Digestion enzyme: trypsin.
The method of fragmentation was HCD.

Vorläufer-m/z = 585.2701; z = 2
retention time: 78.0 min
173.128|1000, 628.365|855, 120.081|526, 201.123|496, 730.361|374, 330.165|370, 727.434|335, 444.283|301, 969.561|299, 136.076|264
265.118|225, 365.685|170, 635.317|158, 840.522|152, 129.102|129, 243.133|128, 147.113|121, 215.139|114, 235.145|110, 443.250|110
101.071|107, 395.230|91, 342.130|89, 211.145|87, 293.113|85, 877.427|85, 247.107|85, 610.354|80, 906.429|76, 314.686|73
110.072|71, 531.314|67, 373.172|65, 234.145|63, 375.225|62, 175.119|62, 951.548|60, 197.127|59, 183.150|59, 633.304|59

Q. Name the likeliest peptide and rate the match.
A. EYFPEDLEK [firm, 99%]

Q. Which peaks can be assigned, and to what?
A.
- imm. F, 120.081
- y1-H2O+, 129.102
- imm. Y, 136.076
- y1+, 147.113
- a2+, 265.118
- b2+, 293.113
- int PED, 342.130
- y6++, 365.685
- y5+, 633.304
- y6+, 730.361
- y7+, 877.427
Probably mixed in: TVEIVPSPISK (2+, m/z 585.34): b2+ 201.123, y2+ 234.145, b3+ 330.165, b4+ 443.250, y4+ 444.283, y5+ 531.314, y6+ 628.365, y7+ 727.434, y8+ 840.522, y9+ 969.561